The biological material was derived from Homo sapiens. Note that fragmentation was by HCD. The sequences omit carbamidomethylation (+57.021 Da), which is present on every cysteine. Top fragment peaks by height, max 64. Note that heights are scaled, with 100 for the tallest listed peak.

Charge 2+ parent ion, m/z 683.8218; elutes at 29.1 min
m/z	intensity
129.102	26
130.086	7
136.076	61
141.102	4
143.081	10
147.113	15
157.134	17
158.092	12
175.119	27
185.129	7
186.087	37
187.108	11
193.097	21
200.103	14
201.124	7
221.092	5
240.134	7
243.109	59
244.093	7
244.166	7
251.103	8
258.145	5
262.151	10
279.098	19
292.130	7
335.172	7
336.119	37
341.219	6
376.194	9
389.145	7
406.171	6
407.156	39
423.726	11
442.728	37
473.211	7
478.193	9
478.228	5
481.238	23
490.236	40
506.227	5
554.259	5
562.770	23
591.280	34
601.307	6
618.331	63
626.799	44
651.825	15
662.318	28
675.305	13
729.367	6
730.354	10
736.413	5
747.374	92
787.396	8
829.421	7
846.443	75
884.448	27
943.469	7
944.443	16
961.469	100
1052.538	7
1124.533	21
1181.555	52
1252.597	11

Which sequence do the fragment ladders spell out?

Precursor m/z = 683.8218, charge = 2+, neutral mass = 1365.629 Da.

y series from the C-terminal end, starting value H2O + H+ (19.018):
y1 175.119: +156.101 = R
y2 262.151: +87.032 = S
y3 376.194: +114.043 = N
y4 490.236: +114.042 = N
y5 618.331: +128.095 = K
y6 747.374: +129.043 = E
y7 846.443: +99.069 = V
y8 961.469: +115.026 = D
y9 1124.533: +163.064 = Y
y10 1181.555: +57.022 = G
y11 1252.597: +71.042 = A
Remainder from the last y ion to MH+: 114.04 = perhaps N, or G + G

The b-ion series, read from the N-terminus, with a start of 1.007 (one proton):
b2 186.087: +185.080 = a gap that could be A + N, or G + Q
b3 243.109: +57.022 = G
b4 406.171: +163.062 = Y

Combined: <114.04>AGYDVEKNNSR. These steps give only the mass of each gap.

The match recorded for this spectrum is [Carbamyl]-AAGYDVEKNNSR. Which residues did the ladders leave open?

114.04: [Carbamyl]-A, 114.043 by calculation
Total: 1365.627 Da calculated, 1365.629 Da from the precursor.

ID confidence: secure, 99%
Fragment annotation: 136.076: Imm-Y, 158.092: a2, 175.119: y1, 186.087: b2, 193.097: int(GY-CO), 221.092: int(GY), 240.134: int(EK-H2O), 243.109: b3, 251.103: int(YD-CO), 258.145: int(EK), 262.151: y2, 279.098: int(YD), 292.130: int(AGY), 336.119: int(GYD), 376.194: y3, 406.171: b4, 407.156: int(AGYD), 423.726: y7^2, 473.211: y4-NH3, 481.238: y8^2, 490.236: y4, 554.259: y9-NH3^2, 562.770: y9^2, 591.280: y10^2, 601.307: y5-NH3, 618.331: y5, 626.799: y11^2, 675.305: prec-NH3^2, 729.367: y6-H2O, 730.354: y6-NH3, 747.374: y6, 829.421: y7-NH3, 846.443: y7, 944.443: y8-NH3, 961.469: y8, 1124.533: y9, 1181.555: y10, 1252.597: y11